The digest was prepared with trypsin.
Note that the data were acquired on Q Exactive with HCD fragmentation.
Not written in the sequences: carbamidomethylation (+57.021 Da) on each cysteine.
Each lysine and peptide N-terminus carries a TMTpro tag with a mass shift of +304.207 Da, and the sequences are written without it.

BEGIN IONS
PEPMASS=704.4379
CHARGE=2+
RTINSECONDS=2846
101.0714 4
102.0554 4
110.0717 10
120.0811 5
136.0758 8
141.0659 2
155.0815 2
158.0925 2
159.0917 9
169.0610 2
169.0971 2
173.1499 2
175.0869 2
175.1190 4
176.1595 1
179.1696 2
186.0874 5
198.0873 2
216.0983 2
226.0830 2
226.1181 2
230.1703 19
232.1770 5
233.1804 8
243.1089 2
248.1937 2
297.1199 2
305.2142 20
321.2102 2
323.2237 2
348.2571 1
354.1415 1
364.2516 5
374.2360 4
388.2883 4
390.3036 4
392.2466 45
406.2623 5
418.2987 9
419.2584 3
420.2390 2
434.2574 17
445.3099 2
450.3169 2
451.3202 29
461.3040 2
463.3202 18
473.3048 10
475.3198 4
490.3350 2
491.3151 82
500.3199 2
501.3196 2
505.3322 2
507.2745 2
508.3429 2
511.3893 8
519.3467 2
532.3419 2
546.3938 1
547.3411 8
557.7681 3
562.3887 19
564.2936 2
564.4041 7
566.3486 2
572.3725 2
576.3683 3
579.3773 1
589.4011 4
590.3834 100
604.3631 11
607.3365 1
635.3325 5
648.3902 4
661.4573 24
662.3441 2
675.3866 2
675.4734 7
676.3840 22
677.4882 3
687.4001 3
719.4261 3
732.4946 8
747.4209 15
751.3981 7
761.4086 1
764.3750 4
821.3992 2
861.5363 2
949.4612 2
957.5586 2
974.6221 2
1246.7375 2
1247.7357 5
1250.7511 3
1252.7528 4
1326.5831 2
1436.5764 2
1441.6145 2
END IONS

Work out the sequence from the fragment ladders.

For precursor m/z 704.4379 and charge 2+: neutral mass 1406.861 Da.

The y ladder begins at 19.018 (water plus a proton) and is read from the C-terminus:
y1 451.3202: +432.3024 = K(+304.21)
y2 564.4041: +113.0839 = L/I
y3 661.4573: +97.0532 = P
y4 732.4946: +71.0373 = A
y5 861.5363: +129.0417 = E
y6 974.6221: +113.0858 = L/I
Taking the last y ion from MH+ leaves 433.25 = E with the terminal +304.21

b ions, from the N-terminus, starting at a proton (1.007):
b1 434.2574: +433.2501 = E with the terminal +304.21
b2 547.3411: +113.0837 = L/I
b3 676.3840: +129.0429 = E
b4 747.4209: +71.0369 = A
b6 957.5586: +210.1377 = a gap that could be L/I + P
MH+ - H2O - last b ion: 432.30 = K(+304.21)

The match is the peptide ELEAPLK. Its calculated mass is 1406.863 Da. Telling L from I takes more than these masses.

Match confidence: 0.99
Peaks accounted for: immonium E (102.06), cleaved tag (305.21), a1 (406.26), b1 (434.26), y1 (451.32), a2 (519.35), y2-H2O (546.39), b2 (547.34), y2 (564.40), a3 (648.39), y3 (661.46), b3 (676.38), a4 (719.43), y4 (732.49), b4 (747.42), y5 (861.54), b6 (957.56), y6 (974.62)